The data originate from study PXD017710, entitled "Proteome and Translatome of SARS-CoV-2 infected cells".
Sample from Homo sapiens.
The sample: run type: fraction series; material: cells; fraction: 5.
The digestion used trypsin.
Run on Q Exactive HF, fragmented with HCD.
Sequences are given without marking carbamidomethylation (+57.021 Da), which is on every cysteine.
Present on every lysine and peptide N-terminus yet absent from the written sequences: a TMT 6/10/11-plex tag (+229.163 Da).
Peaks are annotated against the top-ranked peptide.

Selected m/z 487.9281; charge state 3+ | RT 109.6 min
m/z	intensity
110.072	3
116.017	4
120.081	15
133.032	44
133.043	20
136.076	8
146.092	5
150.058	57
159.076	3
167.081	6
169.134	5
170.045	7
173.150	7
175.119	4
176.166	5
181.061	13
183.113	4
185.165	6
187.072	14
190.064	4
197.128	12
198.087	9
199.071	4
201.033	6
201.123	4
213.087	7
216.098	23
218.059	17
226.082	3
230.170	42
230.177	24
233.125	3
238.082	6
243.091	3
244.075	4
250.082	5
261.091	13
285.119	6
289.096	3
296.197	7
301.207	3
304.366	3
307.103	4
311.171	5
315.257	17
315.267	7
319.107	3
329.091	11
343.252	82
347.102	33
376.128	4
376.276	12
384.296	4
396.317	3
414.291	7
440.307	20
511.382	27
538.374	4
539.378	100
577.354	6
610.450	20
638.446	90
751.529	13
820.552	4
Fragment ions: 150.06 y1; 343.25 b1; 440.31 b2; 539.38 b3; 638.45 b4; 751.53 b5; 261.09 y2-H2O; 820.55 b6-H2O; 315.26 a1; 511.38 a3; 610.45 a4; 159.08 internal GE-CO; 169.13 internal PV-CO; 183.11 internal IS-H2O; 187.07 internal GE; 190.06 internal CG-CO; 197.13 internal PV; 198.09 internal SQ-H2O; 201.12 internal IS; 216.10 internal SQ; 218.06 internal CG; 289.10 internal QC; 296.20 internal PVV; 329.09 internal CGE-H2O; 347.10 internal CGE; 376.13 internal SQC; 133.04 imm(C(cam)); 230.17 intact tag
Candidates, best first:
- LPVVISQCGEM (prob. 98%)
Modifications: only the fixed ones
Mass error: +3.7 ppm
Explained intensity: 72%
Backbone bonds with an ion: 6 of 10
Protein: Peptidyl-prolyl cis-trans isomerase H (PPIH, O43447)
Order taken from the database: S6-E10